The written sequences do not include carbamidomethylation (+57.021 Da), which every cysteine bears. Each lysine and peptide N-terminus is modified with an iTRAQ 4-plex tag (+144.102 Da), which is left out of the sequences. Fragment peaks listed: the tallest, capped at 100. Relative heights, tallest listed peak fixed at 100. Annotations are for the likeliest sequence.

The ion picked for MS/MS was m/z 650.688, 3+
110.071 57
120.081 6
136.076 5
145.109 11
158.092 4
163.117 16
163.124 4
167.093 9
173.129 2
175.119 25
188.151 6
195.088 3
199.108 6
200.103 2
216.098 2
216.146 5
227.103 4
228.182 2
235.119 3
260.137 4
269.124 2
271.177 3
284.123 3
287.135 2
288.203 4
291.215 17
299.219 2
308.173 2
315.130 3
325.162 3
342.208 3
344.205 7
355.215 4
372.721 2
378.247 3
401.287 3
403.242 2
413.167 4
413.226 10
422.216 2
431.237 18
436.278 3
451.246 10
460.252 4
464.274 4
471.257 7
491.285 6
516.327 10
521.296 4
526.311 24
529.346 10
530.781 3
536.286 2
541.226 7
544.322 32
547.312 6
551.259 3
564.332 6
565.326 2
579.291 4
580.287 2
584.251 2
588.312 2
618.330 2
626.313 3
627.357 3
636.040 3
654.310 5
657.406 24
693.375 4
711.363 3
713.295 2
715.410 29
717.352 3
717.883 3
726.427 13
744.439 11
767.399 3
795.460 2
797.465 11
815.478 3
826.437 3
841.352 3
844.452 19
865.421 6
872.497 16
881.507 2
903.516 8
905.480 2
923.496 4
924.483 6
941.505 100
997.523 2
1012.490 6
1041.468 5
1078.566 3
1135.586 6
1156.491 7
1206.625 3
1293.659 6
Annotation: y1 at 175.119, y2 at 288.203, y3 at 401.287, y4 at 529.346, y6 at 715.410, y7 at 844.452, y8 at 941.505, y8++ at 471.257, y9 at 1078.566, y10 at 1135.586, y11 at 1206.625, y12 at 1293.659, b1 at 216.146, b2 at 344.205, b3 at 431.237, b4 at 544.322, b5 at 657.406, b6 at 744.439, b7 at 815.478, b8 at 872.497, b11++ at 618.330, b13++ at 711.363, y1-NH3 at 158.092, y2-NH3 at 271.177, y7-H2O at 826.437, y8-H2O at 923.496, y8-NH3 at 924.483, y9-H2O++ at 530.781, b3-H2O at 413.226, b4-H2O at 526.311, b6-H2O at 726.427, b7-H2O at 797.465, a1 at 188.151, a3 at 403.242, a4 at 516.327, GH-CO internal at 167.093, GH internal at 195.088, PE-CO internal at 199.108, QS internal at 216.098, PE internal at 227.103, HP internal at 235.119, PEG internal at 284.123, GEQ internal at 315.130, PEGE internal at 413.167, PEGEQ internal at 541.226, PEGEQI internal at 654.310, imm. H at 110.071, whole tag at 145.109
Putative peptide: AQSLLSAGHPEGEQIIR, 99%
Monoisotopic mass: 1949.0452 Da | Backbone bonds with an ion: 15 of 16 | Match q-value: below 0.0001 | Protein's organism: Mus musculus | Stretches of unproven order: G12-E13

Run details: In terms of species, the sample is from Mus musculus. Sample conditions: material: sperm; itraq mix: Cmtm4 knockout and wild type. Digestion enzyme: trypsin. Acquired on Q Exactive.